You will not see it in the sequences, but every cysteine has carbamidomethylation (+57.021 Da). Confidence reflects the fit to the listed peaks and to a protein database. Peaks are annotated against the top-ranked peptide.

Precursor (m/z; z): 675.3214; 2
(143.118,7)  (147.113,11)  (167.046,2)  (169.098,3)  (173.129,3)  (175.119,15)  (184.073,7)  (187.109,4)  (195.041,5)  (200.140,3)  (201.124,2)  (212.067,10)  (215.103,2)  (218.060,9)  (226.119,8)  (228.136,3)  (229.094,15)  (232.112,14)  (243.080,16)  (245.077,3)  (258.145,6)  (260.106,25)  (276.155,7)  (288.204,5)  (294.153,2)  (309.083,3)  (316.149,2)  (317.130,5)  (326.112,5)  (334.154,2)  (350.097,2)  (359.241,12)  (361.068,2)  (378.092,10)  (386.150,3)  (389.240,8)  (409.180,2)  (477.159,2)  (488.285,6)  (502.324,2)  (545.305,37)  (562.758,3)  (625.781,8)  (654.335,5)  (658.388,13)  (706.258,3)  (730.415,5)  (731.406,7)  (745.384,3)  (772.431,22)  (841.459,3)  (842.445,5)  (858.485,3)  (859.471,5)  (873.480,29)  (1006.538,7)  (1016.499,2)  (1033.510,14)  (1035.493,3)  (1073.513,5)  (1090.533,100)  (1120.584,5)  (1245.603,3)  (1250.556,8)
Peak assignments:
y1: 175.119
y2: 288.204
y3: 359.241
y4: 488.285
y5: 545.305
y6: 658.388
y7: 772.431
y8: 873.480
y9: 1033.510
y10: 1090.533
y11: 1250.556
y11 2+: 625.781
b2: 260.106
b3: 317.130
b4: 477.159
y10-NH3: 1073.513
a2: 232.112
int(NL-CO): 200.140
int(CG): 218.060
int(NL): 228.136
int(CGC): 378.092
Ranked matches: {"VCGCTNLGEALR": "near certain"}
Modified residues: only the fixed ones | Theoretical neutral mass: 1348.6228 Da | Mass error: +4.1 ppm | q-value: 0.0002 | Neutral mass: 1348.628 Da | Peptide ends: one end was not made by the enzyme

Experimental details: Sample details: organism: Plasmodium falciparum; strain: NF54; extract: streptavidin pull-down of biotinylated proteins; method: nanoLC-MS/MS Orbitrap Exploris 480 DDA positive mode. Peptides were generated by digestion with trypsin. The method of fragmentation was HCD.